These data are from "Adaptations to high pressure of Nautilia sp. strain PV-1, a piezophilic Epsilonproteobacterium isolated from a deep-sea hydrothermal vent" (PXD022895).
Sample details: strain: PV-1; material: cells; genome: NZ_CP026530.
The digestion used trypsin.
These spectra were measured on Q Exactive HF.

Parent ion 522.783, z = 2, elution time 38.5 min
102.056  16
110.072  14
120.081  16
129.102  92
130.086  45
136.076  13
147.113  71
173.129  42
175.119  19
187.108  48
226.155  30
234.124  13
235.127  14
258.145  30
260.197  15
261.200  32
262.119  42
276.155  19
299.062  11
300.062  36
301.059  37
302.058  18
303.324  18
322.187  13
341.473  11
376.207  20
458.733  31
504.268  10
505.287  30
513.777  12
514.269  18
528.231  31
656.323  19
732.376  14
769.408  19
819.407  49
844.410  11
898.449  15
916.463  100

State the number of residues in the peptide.
Peptide length = 9 residues.

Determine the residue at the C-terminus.
The residue is lysine (K).

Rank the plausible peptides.
KPSVEDIEK
Match probability: 0.99
Alternatives: none

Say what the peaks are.
102.06 = immonium E | 129.10 = y1-H2O | 130.09 = y1-NH3 | 147.11 = y1 | 187.11 = int. SV | 226.16 = b2 | 258.15 = y2-H2O | 276.16 = y2 | 376.21 = b7-H2O²⁺ | 458.73 = y8²⁺ | 504.27 = y4 | 513.78 = prec-H2O²⁺ | 514.27 = prec-NH3²⁺ | 528.23 = int. PSVED | 656.32 = b6 | 732.38 = y6 | 769.41 = b7 | 819.41 = y7 | 898.45 = b8 | 916.46 = y8

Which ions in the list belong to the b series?
b2, b6, b7 and b8.